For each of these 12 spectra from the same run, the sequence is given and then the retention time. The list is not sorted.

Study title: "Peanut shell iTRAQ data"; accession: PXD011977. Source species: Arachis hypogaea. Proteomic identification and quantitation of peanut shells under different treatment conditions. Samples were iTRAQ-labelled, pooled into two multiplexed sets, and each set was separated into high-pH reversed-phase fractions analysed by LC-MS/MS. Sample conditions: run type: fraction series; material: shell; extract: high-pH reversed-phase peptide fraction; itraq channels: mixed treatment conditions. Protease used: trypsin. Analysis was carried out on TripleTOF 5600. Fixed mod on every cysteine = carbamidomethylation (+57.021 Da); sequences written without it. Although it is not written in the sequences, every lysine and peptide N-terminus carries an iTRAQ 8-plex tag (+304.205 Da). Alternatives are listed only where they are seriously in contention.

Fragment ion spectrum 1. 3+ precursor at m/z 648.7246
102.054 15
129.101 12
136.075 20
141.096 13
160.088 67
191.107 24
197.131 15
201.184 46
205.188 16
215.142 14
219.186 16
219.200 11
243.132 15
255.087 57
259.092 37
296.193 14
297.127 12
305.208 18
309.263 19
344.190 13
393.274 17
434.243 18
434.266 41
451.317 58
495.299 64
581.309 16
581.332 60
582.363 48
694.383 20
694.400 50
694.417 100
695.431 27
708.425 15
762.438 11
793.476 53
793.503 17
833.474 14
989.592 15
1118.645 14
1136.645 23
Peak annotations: 451.317 y1 +K, 582.363 y2 +M, 695.431 y3 +L, 581.332 b2 +EF, 694.400 b3 +L, 793.476 b4 +V, 1136.645 b7 +LTE, 989.592 b6-H2O, 1118.645 b7-H2O, 102.054 E immonium
Top hit: EFLVLTELLMK
Assignment confidence: near certain, 99%
RT: 59.1 min

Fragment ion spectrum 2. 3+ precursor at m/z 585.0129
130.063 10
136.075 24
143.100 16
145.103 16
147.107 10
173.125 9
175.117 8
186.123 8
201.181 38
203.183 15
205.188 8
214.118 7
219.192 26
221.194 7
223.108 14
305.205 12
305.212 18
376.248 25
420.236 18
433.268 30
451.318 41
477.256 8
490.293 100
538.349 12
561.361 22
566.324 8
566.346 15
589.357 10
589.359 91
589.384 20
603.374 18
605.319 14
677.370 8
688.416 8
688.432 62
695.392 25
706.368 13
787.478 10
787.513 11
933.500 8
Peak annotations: 451.318 y1 +K, 566.346 y2 +D, 695.392 y3 +E, 376.248 b1 +A, 490.293 b2 +N, 589.359 b3 +V, 688.432 b4 +V, 787.513 b5 +V, 677.370 y3-H2O, 561.361 a3, 186.123 internal NV-CO, 214.118 internal NV, 305.212 cleaved tag
Top hit: ANVVVASLEDK
Assignment confidence: near certain, 99%
RT: 27.0 min

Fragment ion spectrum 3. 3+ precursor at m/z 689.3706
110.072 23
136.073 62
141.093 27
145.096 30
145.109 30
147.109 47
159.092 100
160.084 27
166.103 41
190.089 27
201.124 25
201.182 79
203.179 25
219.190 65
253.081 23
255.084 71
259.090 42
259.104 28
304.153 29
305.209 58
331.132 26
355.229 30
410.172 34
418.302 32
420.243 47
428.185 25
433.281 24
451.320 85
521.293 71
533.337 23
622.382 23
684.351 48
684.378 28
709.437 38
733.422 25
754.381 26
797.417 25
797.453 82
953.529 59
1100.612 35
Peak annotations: 451.320 y1 +K, 622.382 y3 +GN, 521.293 b2 +TD, 684.351 b3 +Y, 953.529 b6 +LVG, 1100.612 b7 +F, 259.104 internal SGN, 159.092 W immonium
Top hit: TDYLVGFWASGNK
Assignment confidence: near certain, 99%
RT: 39.7 min

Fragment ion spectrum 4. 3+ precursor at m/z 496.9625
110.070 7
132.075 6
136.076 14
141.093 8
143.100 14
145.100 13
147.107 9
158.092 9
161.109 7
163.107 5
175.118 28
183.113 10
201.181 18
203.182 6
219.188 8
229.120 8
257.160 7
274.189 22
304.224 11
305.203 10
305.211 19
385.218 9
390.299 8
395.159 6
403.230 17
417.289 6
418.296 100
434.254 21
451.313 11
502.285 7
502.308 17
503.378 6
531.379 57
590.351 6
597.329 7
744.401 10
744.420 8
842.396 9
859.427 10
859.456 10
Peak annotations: 175.118 y1 +R, 274.189 y2 +V, 403.230 y3 +E, 744.401 y6 +NQV, 859.427 y7 +D, 418.296 b1 +L, 531.379 b2 +L, 158.092 y1-NH3, 257.160 y2-NH3, 385.218 y3-H2O, 842.396 y7-NH3, 390.299 a1, 503.378 a2, 229.120 internal VE, 305.211 cleaved tag
Top hit: LLVDNQVEVR
Assignment confidence: near certain, 99%
RT: 19.3 min

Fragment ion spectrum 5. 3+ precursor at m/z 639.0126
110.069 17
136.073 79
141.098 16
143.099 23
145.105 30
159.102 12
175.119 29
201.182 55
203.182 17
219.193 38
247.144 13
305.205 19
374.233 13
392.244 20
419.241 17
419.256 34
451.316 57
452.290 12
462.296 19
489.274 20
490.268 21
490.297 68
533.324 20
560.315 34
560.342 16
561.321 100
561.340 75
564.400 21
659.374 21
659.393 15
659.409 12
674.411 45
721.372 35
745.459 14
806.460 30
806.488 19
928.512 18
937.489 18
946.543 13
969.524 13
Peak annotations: 175.119 y1 +R, 489.274 y4 +SIN, 560.315 y5 +A, 659.374 y6 +V, 806.460 y7 +F, 969.524 y8 +Y, 419.256 b1 +N, 490.297 b2 +A, 561.321 b3 +A, 674.411 b4 +I, 745.459 b5 +A, 946.543 b7 +NS, 928.512 b7-H2O, 462.296 a2, 533.324 a3, 247.144 internal FV, 136.073 Y immonium
Top hit: NAAIANSYFVASINR
Assignment confidence: near certain, 99%
RT: 27.0 min

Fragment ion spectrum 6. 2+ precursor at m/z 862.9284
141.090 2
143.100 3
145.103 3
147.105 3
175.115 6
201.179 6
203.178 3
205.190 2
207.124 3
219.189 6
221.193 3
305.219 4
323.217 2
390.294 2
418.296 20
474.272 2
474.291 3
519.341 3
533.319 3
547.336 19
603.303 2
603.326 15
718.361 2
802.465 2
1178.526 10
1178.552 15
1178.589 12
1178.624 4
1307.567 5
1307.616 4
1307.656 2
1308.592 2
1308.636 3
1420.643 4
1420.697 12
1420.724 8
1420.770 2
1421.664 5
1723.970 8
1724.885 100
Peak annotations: 474.291 y3 +WIR, 603.326 y4 +E, 718.361 y5 +D, 1178.552 y9, 1307.567 y10 +E, 418.296 b1 +L, 547.336 b2 +E, 519.341 a2, 1724.885 prec
Top hit: LEPSEFDEWIR
Assignment confidence: near certain, 99%
RT: 39.7 min

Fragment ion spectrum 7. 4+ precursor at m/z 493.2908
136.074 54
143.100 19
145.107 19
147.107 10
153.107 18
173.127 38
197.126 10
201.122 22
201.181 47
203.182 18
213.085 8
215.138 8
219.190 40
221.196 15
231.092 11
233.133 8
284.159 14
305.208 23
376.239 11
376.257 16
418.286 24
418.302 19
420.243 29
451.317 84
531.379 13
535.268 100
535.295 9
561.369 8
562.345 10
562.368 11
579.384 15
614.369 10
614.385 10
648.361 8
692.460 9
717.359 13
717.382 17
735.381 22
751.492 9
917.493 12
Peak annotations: 451.317 y1 +K, 579.384 y2 +Q, 692.460 y3 +L, 420.243 b1 +D, 535.268 b2 +D, 648.361 b3 +I, 735.381 b4 +S, 561.369 y2-H2O, 562.345 y2-NH3, 717.382 b4-H2O, 917.493 b6-H2O
Top hit: DDISLSITELQK
Assignment confidence: near certain, 99%
RT: 30.3 min

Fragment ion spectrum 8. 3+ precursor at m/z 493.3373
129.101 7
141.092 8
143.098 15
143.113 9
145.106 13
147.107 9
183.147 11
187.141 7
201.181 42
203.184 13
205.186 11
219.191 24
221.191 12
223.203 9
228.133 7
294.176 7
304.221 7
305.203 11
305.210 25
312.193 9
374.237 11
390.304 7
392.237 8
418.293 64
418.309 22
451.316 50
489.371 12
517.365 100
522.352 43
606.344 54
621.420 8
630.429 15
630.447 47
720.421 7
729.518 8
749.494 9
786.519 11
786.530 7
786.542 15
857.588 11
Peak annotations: 451.316 y1 +K, 522.352 y2 +A, 621.420 y3 +V, 749.494 y5 +GA, 418.293 b1 +L, 517.365 b2 +V, 630.447 b3 +L, 729.518 b4 +V, 786.542 b5 +G, 857.588 b6 +A, 390.304 a1, 489.371 a2, 228.133 internal VGA, 305.210 cleaved tag
Top hit: LVLVGAVAK
Assignment confidence: near certain, 99%
RT: 27.4 min

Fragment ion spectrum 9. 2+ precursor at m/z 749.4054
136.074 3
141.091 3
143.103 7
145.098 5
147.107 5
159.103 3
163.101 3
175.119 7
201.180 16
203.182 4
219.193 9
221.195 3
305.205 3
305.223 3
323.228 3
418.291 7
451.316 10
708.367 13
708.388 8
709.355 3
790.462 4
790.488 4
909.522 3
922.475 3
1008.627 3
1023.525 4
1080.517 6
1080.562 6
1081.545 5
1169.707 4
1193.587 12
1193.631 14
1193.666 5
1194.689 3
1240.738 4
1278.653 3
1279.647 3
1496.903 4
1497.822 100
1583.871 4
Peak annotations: 175.119 y1 +R, 708.367 y5, 922.475 y7 +VD, 1023.525 y8 +T, 1080.517 y9 +G, 418.291 b1 +L, 790.462 b5, 1497.822 prec, 136.074 Y immonium
Top hit: LGTVDIEYQR
Assignment confidence: near certain, 99%
RT: 20.3 min

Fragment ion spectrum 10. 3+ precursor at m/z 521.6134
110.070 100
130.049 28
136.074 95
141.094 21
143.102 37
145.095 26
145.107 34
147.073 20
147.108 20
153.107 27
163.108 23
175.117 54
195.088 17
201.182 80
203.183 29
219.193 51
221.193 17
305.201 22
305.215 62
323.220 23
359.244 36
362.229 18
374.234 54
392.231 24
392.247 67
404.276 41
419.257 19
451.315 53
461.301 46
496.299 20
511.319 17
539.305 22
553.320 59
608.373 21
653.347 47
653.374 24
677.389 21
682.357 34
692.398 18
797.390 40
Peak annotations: 175.117 y1 +R, 359.244 y3 +AL, 496.299 y4 +H, 553.320 y5 +G, 682.357 y6 +E, 797.390 y7 +D, 392.247 b1 +S, 539.305 b2 +F, 653.347 b3 +N, 511.319 a2, 110.070 H immonium, 305.215 cleaved tag
Top hit: SFNLDEGHALR
Assignment confidence: near certain, 99%
RT: 14.2 min

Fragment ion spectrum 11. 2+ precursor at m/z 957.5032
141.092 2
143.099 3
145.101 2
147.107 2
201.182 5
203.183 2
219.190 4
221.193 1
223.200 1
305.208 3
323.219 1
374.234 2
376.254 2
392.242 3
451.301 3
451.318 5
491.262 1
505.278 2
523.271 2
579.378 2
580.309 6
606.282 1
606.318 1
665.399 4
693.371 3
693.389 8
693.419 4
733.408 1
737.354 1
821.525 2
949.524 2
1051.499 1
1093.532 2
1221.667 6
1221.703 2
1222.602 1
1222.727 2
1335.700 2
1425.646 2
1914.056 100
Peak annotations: 451.318 y1 +K, 579.378 y2 +Q, 1221.667 y8, 392.242 b1 +S, 580.309 b3 +MG, 693.389 b4 +L, 1093.532 b8, 1222.602 b9 +E, 1335.700 b10 +L, 505.278 b2-H2O, 665.399 a4, 1914.056 prec
Top hit: SMGLPTSDELQK
Assignment confidence: near certain, 99%
RT: 18.4 min

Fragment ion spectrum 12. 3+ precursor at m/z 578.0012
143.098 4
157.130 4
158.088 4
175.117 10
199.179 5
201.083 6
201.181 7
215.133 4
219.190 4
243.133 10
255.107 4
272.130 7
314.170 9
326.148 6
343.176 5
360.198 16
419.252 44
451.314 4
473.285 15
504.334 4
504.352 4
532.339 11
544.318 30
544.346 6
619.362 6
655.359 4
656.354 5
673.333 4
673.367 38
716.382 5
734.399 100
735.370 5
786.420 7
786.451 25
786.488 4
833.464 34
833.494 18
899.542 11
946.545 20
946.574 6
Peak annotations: 175.117 y1 +R, 360.198 y3 +AN, 473.285 y4 +I, 544.318 y5 +A, 673.367 y6 +E, 786.451 y7 +L, 899.542 y8 +L, 419.252 b1 +N, 532.339 b2 +L, 619.362 b3 +S, 734.399 b4 +D, 833.464 b5 +V, 946.545 b6 +L, 272.130 y2-NH3, 343.176 y3-NH3, 655.359 y6-H2O, 716.382 b4-H2O, 504.352 a2, 243.133 internal LE, 314.170 internal LEA
Top hit: NLSDVLLEAIANR
Assignment confidence: near certain, 99%
RT: 52.3 min